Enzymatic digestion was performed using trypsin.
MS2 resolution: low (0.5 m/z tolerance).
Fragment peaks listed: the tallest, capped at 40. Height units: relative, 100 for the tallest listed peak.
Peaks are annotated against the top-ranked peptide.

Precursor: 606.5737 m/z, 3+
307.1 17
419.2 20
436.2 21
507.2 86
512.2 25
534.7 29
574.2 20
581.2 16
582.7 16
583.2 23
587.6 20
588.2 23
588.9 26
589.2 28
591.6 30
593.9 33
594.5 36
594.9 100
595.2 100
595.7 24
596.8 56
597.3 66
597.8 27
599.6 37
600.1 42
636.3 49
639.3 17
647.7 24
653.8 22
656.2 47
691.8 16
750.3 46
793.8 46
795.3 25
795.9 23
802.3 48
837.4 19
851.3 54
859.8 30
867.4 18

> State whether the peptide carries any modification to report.
Yes, namely carbamidomethylation on C3 and carbamidomethylation on C14.

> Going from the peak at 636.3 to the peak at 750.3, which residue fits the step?
They sit 114.0 apart, and that matches asparagine (N) (residue mass 114.0).

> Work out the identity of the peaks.
307.1  y2
436.2  y3
507.2  y4
636.3  y5
750.3  y6
837.4  y7
653.8  y11²⁺
802.3  y13²⁺
859.8  y14²⁺
512.2  b4
867.4  b7
534.7  b9²⁺
591.6  b10²⁺
656.2  b11²⁺
691.8  b12²⁺
582.7  b10-H2O²⁺
419.2  y7²⁺ or y3-NH3

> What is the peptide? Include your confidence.
* VDC[Carbamidomethyl]HPEENSNEAEC[Carbamidomethyl]K | very strong, 99%

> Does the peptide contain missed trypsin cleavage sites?
None.

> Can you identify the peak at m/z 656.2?
m/z 656.2 is b11²⁺: the first 11 residues (VDCHPEENSNE), charge 2+.